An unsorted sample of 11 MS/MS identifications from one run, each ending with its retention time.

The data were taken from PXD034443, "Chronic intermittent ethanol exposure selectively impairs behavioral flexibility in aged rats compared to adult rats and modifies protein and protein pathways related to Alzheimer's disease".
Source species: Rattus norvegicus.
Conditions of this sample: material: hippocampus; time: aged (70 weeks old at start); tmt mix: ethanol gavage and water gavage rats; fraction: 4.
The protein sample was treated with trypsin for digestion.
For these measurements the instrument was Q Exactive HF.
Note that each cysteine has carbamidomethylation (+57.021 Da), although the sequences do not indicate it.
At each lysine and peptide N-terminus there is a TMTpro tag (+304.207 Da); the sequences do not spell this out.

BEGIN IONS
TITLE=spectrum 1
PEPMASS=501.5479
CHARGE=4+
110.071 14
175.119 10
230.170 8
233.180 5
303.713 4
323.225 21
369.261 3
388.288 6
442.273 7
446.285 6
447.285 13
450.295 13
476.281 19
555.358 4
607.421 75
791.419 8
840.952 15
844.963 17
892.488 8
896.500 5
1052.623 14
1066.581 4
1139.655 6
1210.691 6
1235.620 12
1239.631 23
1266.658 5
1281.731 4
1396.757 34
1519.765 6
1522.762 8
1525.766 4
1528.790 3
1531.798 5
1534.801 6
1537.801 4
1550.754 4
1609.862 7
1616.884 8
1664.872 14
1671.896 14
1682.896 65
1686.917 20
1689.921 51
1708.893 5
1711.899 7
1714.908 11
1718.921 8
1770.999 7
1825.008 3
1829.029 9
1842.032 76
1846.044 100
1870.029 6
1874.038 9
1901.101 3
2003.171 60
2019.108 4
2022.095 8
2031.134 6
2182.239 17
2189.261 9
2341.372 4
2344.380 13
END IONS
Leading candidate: KAEDSAADKR (prob. 99%)
Peak identities: y1 at 175.119, y2 at 607.421, y6(2+) at 476.281, y7 at 1066.581, y9 at 1266.658, b1(2+) at 369.261, b4 at 1052.623, b5 at 1139.655, b6 at 1210.691, b7 at 1281.731, b8 at 1396.757, precursor at 2003.171
Eluted at 25.1 min

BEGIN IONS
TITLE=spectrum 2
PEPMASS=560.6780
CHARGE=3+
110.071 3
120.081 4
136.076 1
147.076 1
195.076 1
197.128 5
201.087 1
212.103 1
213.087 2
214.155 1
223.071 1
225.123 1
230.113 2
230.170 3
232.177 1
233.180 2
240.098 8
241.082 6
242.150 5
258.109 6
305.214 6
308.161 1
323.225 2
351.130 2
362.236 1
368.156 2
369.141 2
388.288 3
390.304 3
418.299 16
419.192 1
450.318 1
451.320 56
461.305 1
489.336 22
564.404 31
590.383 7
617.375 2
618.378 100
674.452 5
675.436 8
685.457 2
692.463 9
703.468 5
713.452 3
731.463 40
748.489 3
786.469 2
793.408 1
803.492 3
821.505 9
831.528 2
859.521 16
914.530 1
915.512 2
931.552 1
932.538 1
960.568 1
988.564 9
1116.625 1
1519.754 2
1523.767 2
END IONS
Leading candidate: LAELQEQLK (prob. 99%)
Peak identities: y1 at 451.320, y2 at 564.404, y3 at 692.463, y4 at 821.505, b1 at 418.299, b2 at 489.336, b3 at 618.378, b4 at 731.463, b5 at 859.521, b6 at 988.564, b7 at 1116.625, y3-H2O at 674.452, y3-NH3 at 675.436, y4-H2O at 803.492, y5-H2O at 931.552, y5-NH3 at 932.538, b4-H2O at 713.452, a1 at 390.304, a3 at 590.383, a4 at 703.468, a5 at 831.528, a6 at 960.568, int(AE) at 201.087, int(LQ-CO) at 214.155, int(QE-CO) at 230.113, int(QE-H2O) at 240.098, int(LQ) at 242.150, int(QE) at 258.109, tag ion at 305.214
Eluted at 72.8 min

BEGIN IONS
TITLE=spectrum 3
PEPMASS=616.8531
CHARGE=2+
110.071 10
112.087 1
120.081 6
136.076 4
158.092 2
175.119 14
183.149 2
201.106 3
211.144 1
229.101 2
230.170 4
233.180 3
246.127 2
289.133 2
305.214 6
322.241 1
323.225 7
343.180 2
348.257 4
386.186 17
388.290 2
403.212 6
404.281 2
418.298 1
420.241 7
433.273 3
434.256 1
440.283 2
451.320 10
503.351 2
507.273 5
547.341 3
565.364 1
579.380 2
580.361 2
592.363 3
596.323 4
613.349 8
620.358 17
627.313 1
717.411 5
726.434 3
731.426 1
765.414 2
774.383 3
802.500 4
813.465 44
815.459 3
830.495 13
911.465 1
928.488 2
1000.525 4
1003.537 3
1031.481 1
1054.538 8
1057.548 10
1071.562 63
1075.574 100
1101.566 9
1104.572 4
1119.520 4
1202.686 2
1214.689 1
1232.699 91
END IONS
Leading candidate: DSLPLPMR (prob. 99%)
Peak identities: y1 at 175.119, y3 at 403.212, y5 at 613.349, y6 at 726.434, y7 at 813.465, b1 at 420.241, b2 at 507.273, b3 at 620.358, b4 at 717.411, b5 at 830.495, y1-NH3 at 158.092, y2-NH3 at 289.133, y3-NH3 at 386.186, y5-NH3 at 596.323, a3 at 592.363, a5 at 802.500, precursor at 1232.699, immonium R-NH3 at 112.087, tag ion at 305.214
Eluted at 64.5 min

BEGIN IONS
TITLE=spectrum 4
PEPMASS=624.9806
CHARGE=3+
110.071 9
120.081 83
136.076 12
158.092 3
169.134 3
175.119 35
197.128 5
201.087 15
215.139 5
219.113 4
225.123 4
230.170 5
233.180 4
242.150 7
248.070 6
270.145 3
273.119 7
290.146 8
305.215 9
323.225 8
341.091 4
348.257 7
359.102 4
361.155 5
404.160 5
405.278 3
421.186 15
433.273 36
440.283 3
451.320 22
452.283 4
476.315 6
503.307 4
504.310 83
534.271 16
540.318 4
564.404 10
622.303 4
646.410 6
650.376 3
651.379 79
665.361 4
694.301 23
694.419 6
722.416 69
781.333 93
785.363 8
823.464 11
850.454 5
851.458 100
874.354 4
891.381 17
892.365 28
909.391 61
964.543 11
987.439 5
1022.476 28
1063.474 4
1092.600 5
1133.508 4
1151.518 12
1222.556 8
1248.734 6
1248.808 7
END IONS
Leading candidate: QAFAELQSCLMDR (prob. 99%)
Peak identities: y1 at 175.119, y2 at 290.146, y3 at 421.186, y4 at 534.271, y5 at 694.301, y6 at 781.333, y7 at 909.391, y8 at 1022.476, y9 at 1151.518, y10 at 1222.556, b1 at 433.273, b2 at 504.310, b3 at 651.379, b4 at 722.416, b5 at 851.458, b6 at 964.543, b7 at 1092.600, y1-NH3 at 158.092, y2-NH3 at 273.119, y3-NH3 at 404.160, y7-H2O at 891.381, y7-NH3 at 892.365, y9-H2O at 1133.508, a1 at 405.278, a2 at 476.315, a4 at 694.419, a5 at 823.464, int(AE) at 201.087, int(AF) at 219.113, int(LQ) at 242.150, int(SC) at 248.070, int(SCL) at 361.155, immonium F at 120.081, tag ion at 305.215
Eluted at 80.1 min

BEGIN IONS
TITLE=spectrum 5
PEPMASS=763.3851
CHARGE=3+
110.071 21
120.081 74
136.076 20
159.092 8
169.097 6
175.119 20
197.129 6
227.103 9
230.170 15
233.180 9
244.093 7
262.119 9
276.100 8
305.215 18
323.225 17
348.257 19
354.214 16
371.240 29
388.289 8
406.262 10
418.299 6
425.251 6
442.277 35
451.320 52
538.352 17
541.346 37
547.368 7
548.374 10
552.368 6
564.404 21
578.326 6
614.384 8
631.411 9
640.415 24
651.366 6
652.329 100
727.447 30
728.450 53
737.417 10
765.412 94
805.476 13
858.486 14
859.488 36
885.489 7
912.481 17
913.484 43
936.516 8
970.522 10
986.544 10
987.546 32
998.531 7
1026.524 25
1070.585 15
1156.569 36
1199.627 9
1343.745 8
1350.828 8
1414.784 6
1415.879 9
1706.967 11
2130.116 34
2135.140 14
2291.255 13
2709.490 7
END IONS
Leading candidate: TMDIFNEM[+15.9949]QMSVVAPVR (prob. 99%)
Peak identities: y1 at 175.119, y3 at 371.240, y4 at 442.277, y5 at 541.346, y6 at 640.415, y7 at 727.447, y8 at 858.486, y9 at 986.544, b1 at 406.262, b3 at 652.329, b4 at 765.412, b5 at 912.481, b6 at 1026.524, y3-NH3 at 354.214, y4-NH3 at 425.251, a4 at 737.417, a6 at 998.531, int(AP) at 169.097, int(PV) at 197.129, int(NE) at 244.093, int(FN) at 262.119, int(M[+15.9949]Q) at 276.100, immonium F at 120.081, tag ion at 305.215
Eluted at 86.0 min

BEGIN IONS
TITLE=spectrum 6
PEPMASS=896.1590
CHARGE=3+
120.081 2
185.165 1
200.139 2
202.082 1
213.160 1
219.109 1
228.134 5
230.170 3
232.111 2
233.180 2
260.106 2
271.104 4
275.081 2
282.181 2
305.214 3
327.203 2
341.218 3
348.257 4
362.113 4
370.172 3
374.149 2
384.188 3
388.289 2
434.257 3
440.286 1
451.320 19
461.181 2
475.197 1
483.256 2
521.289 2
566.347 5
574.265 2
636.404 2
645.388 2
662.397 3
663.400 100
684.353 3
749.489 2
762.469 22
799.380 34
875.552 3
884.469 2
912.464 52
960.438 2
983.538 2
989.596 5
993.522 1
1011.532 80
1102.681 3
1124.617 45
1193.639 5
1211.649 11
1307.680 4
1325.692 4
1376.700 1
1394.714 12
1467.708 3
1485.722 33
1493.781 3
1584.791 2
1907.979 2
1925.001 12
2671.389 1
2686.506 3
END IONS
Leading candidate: ESYDIVISNCVINLVPDK (prob. 99%)
Peak identities: y1 at 451.320, y2 at 566.347, y3 at 663.400, y4 at 762.469, y5 at 875.552, y6 at 989.596, y7 at 1102.681, b1 at 434.257, b2 at 521.289, b3 at 684.353, b4 at 799.380, b5 at 912.464, b6 at 1011.532, b7 at 1124.617, b8 at 1211.649, b9 at 1325.692, b10 at 1485.722, b11 at 1584.791, b14 at 1925.001, y3-H2O at 645.388, b6-H2O at 993.522, b8-H2O at 1193.639, b9-H2O at 1307.680, b10-H2O at 1467.708, b14-NH3 at 1907.979, a5 at 884.469, a6 at 983.538, int(IV-CO) at 185.165, int(IN-CO) at 200.139, int(SN) at 202.082, int(IV) at 213.160, int(IN) at 228.134, int(CV-CO) at 232.111, int(CV) at 260.106, int(NC) at 275.081, int(VIN) at 327.203, int(INL) at 341.218, int(SNC) at 362.113, int(NCV) at 374.149, int(VINL) at 440.286, int(SNCV) at 461.181, int(ISNC) at 475.197, tag ion at 305.214
Eluted at 95.5 min

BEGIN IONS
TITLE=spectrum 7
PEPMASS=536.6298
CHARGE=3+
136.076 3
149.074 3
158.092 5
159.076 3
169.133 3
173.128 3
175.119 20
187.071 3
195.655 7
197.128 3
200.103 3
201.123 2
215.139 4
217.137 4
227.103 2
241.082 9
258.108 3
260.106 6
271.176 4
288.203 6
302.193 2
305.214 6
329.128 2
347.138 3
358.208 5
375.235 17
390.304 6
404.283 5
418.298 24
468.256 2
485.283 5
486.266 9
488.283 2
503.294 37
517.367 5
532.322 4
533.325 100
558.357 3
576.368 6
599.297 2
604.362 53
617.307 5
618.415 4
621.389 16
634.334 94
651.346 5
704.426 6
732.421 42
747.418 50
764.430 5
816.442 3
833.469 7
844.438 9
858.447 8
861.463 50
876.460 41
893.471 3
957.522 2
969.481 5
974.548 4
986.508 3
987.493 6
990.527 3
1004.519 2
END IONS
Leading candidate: IDAQEIMQSLR (prob. 99%)
Peak identities: y1 at 175.119, y2 at 288.203, y3 at 375.235, y4 at 503.294, y5 at 634.334, y6 at 747.418, y7 at 876.460, y8 at 1004.519, b1 at 418.298, b2 at 533.325, b3 at 604.362, b4 at 732.421, b5 at 861.463, b6 at 974.548, y1-NH3 at 158.092, y2-NH3 at 271.176, y3-NH3 at 358.208, y4-H2O at 485.283, y4-NH3 at 486.266, y5-NH3 at 617.307, y7-H2O at 858.447, y8-H2O at 986.508, y8-NH3 at 987.493, b5-NH3 at 844.438, b6-NH3 at 957.522, a1 at 390.304, a3 at 576.368, a4 at 704.426, a5 at 833.469, int(DA-CO) at 159.076, int(SL-CO) at 173.128, int(DA) at 187.071, int(AQ) at 200.103, int(SL) at 201.123, int(QE) at 258.108, int(MQ) at 260.106, int(MQS-H2O) at 329.128, int(MQS) at 347.138, tag ion at 305.214
Eluted at 84.2 min

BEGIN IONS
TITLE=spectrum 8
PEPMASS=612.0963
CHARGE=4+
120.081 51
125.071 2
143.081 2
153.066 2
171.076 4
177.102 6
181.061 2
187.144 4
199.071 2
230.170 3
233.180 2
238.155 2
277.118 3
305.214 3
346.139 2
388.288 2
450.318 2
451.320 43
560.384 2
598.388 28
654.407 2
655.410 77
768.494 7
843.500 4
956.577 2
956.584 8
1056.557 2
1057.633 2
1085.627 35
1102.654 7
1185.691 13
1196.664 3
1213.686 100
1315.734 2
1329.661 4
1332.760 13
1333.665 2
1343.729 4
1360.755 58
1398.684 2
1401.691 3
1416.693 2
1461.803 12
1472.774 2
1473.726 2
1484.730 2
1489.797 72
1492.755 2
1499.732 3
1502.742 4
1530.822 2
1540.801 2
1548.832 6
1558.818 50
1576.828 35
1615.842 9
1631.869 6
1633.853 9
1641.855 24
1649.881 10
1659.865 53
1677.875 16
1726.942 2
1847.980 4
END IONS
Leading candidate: VRPGELEQFESTIGFK (prob. 99%)
Peak identities: y1 at 451.320, y2 at 598.388, y3 at 655.410, y4 at 768.494, y6 at 956.577, b2 at 560.384, b5 at 843.500, b6 at 956.584, b7 at 1085.627, b8 at 1213.686, b9 at 1360.755, b10 at 1489.797, b11 at 1576.828, b12 at 1677.875, b14 at 1847.980, b8-NH3 at 1196.664, b9-NH3 at 1343.729, b10-NH3 at 1472.774, b11-H2O at 1558.818, b12-H2O at 1659.865, a7 at 1057.633, a8 at 1185.691, a9 at 1332.760, a10 at 1461.803, a11 at 1548.832, a12 at 1649.881, int(FE) at 277.118, immonium F at 120.081, tag ion at 305.214
Eluted at 80.2 min

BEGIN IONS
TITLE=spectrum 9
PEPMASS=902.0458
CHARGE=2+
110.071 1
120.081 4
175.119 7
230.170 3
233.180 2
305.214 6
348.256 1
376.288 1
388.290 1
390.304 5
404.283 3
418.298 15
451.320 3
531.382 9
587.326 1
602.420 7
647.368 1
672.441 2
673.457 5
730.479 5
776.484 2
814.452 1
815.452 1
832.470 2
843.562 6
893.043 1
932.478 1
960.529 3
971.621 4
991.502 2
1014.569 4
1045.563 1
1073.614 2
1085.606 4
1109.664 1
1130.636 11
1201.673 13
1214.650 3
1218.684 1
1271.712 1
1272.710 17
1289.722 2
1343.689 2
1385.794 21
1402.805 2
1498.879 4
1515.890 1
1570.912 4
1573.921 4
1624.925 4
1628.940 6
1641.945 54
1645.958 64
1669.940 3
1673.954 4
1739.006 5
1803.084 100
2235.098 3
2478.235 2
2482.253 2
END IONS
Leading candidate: LLAAGLQCSALLLR (prob. 99%)
Peak identities: y1 at 175.119, y6 at 672.441, y7 at 832.470, y8 at 960.529, y9 at 1073.614, y10 at 1130.636, y11 at 1201.673, y12 at 1272.710, y13 at 1385.794, b1 at 418.298, b2 at 531.382, b3 at 602.420, b4 at 673.457, b5 at 730.479, b6 at 843.562, b7 at 971.621, b9 at 1218.684, b10 at 1289.722, b11 at 1402.805, b12 at 1515.890, y7-NH3 at 815.452, b10-H2O at 1271.712, a1 at 390.304, precursor-H2O(2+) at 893.043, precursor at 1803.084, tag ion at 305.214
Eluted at 95.0 min

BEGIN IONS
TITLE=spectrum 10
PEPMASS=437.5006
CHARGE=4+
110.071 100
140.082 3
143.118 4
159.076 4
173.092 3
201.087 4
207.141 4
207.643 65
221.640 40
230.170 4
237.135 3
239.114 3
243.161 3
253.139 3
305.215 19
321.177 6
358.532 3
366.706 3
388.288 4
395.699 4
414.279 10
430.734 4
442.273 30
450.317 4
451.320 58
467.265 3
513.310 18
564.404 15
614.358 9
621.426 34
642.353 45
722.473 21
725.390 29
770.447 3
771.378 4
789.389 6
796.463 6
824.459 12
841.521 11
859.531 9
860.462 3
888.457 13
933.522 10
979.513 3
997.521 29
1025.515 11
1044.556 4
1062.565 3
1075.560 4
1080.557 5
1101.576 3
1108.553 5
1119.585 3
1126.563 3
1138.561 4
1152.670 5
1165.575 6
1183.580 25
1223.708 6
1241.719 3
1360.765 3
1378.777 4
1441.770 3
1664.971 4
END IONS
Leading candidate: HAEM[+15.9949]VHTGLK (prob. 99%)
Peak identities: y1 at 451.320, y2 at 564.404, y3 at 621.426, y4 at 722.473, y5 at 859.531, b1 at 442.273, b1(2+) at 221.640, b2 at 513.310, b3 at 642.353, b4 at 789.389, b5 at 888.457, b6 at 1025.515, b7 at 1126.563, b8 at 1183.580, y5-H2O at 841.521, y9-CH4SO at 1241.719, b4-CH4SO at 725.390, b4-H2O at 771.378, b5-CH4SO at 824.459, b7-CH4SO at 1062.565, b7-H2O at 1108.553, b8-CH4SO at 1119.585, b8-H2O at 1165.575, a1 at 414.279, a3 at 614.358, a5 at 860.462, a6 at 997.521, int(TG) at 159.076, int(AE-CO) at 173.092, int(AE) at 201.087, int(VH) at 237.135, int(HT) at 239.114, immonium H at 110.071, tag ion at 305.215
Eluted at 31.7 min

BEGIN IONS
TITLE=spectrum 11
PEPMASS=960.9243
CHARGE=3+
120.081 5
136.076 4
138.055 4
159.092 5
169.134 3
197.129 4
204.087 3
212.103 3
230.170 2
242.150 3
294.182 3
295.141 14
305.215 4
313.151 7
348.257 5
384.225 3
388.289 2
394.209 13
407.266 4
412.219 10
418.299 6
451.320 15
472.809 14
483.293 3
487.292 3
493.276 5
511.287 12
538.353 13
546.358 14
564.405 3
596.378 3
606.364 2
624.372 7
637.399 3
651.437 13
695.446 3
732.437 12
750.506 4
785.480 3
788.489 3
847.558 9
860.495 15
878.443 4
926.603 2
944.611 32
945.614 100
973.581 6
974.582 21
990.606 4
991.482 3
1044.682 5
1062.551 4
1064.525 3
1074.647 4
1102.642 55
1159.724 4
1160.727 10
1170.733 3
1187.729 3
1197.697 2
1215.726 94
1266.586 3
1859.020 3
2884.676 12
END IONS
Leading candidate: LQWQLQIPGGTVVLVPPVLSK (prob. 99%)
Peak identities: y1 at 451.320, y2 at 538.353, y3 at 651.437, y4 at 750.506, y5 at 847.558, y6 at 944.611, y6(2+) at 472.809, b1 at 418.299, b2 at 546.358, b3 at 732.437, b4 at 860.495, b5 at 973.581, y6-H2O at 926.603, b7-NH3 at 1197.697, int(PGG) at 212.103, int(VPP) at 294.182, int(PGGT) at 313.151, int(LVPP) at 407.266, int(PGGTV) at 412.219, int(QLQI) at 483.293, int(PGGTVV) at 511.287, immonium W at 159.092, tag ion at 305.215
Eluted at 105.1 min